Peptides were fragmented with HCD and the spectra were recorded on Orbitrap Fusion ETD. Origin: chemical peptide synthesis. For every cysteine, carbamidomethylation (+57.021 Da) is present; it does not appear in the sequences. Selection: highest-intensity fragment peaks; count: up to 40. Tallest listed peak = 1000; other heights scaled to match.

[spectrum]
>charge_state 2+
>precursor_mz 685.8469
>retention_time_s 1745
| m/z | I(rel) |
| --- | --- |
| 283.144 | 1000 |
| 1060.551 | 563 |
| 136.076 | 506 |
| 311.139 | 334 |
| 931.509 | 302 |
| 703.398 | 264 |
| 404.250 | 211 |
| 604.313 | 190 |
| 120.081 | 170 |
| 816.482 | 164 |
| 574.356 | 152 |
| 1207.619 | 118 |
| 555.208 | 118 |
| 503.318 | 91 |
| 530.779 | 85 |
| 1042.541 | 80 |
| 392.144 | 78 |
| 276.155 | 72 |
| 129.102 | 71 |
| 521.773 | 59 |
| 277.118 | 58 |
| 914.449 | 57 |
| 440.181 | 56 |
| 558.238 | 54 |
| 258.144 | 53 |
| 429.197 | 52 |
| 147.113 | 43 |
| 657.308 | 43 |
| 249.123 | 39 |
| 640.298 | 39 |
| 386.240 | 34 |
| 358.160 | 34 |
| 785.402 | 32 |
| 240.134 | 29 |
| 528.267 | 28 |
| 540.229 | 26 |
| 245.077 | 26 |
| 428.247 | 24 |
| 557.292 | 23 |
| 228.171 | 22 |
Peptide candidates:
* YFEDIEAVKEK: confident, 99%
Modifications: none
Formula: C63H95N13O21
Intensity explained: 94%
Backbone bonds with an ion: 10 of 10
Measured neutral mass: 1369.679 Da
Order taken from the database: none
Ions assigned: imm(F) at 120.08, y1-H2O at 129.10, imm(Y) at 136.08, y1 at 147.11, VK internal at 228.17, ED internal at 245.08, FE-CO internal at 249.12, y2-H2O at 258.14, y2 at 276.16, FE internal at 277.12, a2 at 283.14, b2 at 311.14, EDI internal at 358.16, y3-H2O at 386.24, FED internal at 392.14, y3 at 404.25, EAVK internal at 428.25, DIEA internal at 429.20, b3 at 440.18, y4 at 503.32, y9-H2O²⁺ at 521.77, y9²⁺ at 530.78, b4 at 555.21, y5 at 574.36, y10²⁺ at 604.31, y6 at 703.40, y7 at 816.48, y8 at 931.51, y9-H2O at 1042.54, y9 at 1060.55, y10 at 1207.62